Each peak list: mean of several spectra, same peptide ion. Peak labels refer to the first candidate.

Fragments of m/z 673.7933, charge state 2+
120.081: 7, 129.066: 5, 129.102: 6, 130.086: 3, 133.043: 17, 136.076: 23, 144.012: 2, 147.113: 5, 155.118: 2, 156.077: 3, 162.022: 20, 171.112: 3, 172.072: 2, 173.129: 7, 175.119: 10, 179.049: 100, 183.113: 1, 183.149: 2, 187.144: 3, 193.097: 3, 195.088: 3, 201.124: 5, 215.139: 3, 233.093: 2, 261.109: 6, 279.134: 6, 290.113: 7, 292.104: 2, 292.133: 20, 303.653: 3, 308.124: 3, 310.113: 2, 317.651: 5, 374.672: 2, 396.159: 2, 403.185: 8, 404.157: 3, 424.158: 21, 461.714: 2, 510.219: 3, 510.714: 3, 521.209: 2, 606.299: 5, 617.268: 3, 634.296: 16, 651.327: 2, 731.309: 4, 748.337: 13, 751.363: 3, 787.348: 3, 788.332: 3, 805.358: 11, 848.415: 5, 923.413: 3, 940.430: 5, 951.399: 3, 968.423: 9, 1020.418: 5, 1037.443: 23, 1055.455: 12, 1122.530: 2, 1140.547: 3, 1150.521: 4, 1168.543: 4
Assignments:
m/z 179.049: y1+
m/z 136.076: Imm-Y
m/z 424.158: b4+
m/z 292.133: y2+
m/z 133.043: Imm-C(cam)
m/z 634.296: b6+
m/z 748.337: b7+
m/z 1055.455: b10+
m/z 805.358: b8+
m/z 968.423: b9+
m/z 403.185: b8++
m/z 290.113: internal GYS-H2O
m/z 173.129: internal SI-CO
m/z 940.430: a9+
m/z 201.124: internal SI
m/z 606.299: a6+
m/z 317.651: b6++
m/z 1168.543: b11+
m/z 731.309: b7-NH3+
m/z 1150.521: b11-H2O+
m/z 951.399: b9-NH3+
m/z 308.124: internal GYS
m/z 1140.547: a11+
m/z 195.088: b2+
m/z 617.268: b6-NH3+
m/z 788.332: b8-NH3+
m/z 787.348: b8-H2O+
m/z 310.113: b3+
m/z 521.209: b5+
m/z 374.672: b7++
m/z 172.072: internal NG
m/z 292.104: b3-H2O+
m/z 396.159: a4+
m/z 183.113: internal SI-H2O
Leading candidate: HGDNPLNGYSIC(cam)
Assignment confidence: 99%
Mods: carbamidomethylation on C12; Elemental formula: C56H83N17O20S; Monoisotopic mass: 1345.5721 Da; Intensity explained: 69%; Protein's organism: Escherichia coli; Residues whose order the peaks leave open: H1-G2

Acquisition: organism=Escherichia coli. Ion dissociation was performed by HCD.